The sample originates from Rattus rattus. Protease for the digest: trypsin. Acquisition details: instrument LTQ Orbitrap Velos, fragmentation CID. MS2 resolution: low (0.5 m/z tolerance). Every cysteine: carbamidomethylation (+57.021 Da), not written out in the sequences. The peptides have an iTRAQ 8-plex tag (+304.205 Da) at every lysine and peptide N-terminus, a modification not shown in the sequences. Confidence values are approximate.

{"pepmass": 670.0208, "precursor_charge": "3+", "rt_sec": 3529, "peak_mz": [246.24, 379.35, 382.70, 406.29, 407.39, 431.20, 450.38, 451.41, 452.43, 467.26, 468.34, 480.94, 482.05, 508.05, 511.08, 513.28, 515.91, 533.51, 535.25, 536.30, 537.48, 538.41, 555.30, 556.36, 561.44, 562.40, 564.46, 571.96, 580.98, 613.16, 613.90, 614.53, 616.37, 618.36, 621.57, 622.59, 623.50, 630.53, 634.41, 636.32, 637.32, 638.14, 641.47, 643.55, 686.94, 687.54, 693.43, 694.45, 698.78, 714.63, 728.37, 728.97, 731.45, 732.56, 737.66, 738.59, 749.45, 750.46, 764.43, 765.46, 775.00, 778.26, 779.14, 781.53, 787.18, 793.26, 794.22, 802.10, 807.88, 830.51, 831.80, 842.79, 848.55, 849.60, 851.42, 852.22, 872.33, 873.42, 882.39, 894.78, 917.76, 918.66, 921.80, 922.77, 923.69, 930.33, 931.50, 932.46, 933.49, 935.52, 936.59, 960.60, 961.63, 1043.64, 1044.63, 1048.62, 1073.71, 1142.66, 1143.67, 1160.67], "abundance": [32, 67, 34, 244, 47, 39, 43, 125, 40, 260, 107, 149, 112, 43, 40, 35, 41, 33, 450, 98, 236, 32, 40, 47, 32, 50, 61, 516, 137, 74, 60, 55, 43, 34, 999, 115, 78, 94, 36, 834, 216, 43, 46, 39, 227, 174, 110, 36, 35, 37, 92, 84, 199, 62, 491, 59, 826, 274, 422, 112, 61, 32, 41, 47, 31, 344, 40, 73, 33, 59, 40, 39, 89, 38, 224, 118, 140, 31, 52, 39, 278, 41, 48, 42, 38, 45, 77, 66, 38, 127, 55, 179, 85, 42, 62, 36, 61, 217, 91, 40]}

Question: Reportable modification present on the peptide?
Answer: No modification to report.

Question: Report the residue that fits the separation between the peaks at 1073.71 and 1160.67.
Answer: Peak-to-peak difference 86.96; matches serine (S), residue mass 87.03.

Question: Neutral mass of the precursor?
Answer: The neutral mass is 2007.041 Da, from (m/z − 1.00728) × 3.

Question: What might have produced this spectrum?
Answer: ECVAPVLSVLTECAR
Match probability: 99%

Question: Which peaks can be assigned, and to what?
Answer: 246.24 -> y2, 406.29 -> y3 or a1, 480.94 -> b6 2+, 535.25 -> y4, 536.30 -> y4 isotope, 537.48 -> b7 2+, 571.96 -> b8-H2O 2+, 580.98 -> b8 2+, 618.36 -> y5-H2O, 621.57 -> b9-H2O 2+, 630.53 -> b9 2+, 636.32 -> y5, 637.32 -> y5 isotope, 686.94 -> b10 2+, 693.43 -> b3, 694.45 -> b3 isotope, 731.45 -> y6-H2O, 732.56 -> y6-H2O isotope, 737.66 -> b11 2+, 749.45 -> y6, 750.46 -> y6 isotope, 764.43 -> b4, 765.46 -> b4 isotope, 793.26 -> b12-H2O 2+, 848.55 -> y7, 849.60 -> y7 isotope, 917.76 -> b14 2+, 935.52 -> y8, 936.59 -> y8 isotope, 960.60 -> b6, 961.63 -> b6 isotope, 1048.62 -> y9, 1073.71 -> b7, 1142.66 -> b8-H2O, 1143.67 -> b8-H2O isotope, 1160.67 -> b8

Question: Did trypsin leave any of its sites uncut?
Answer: None.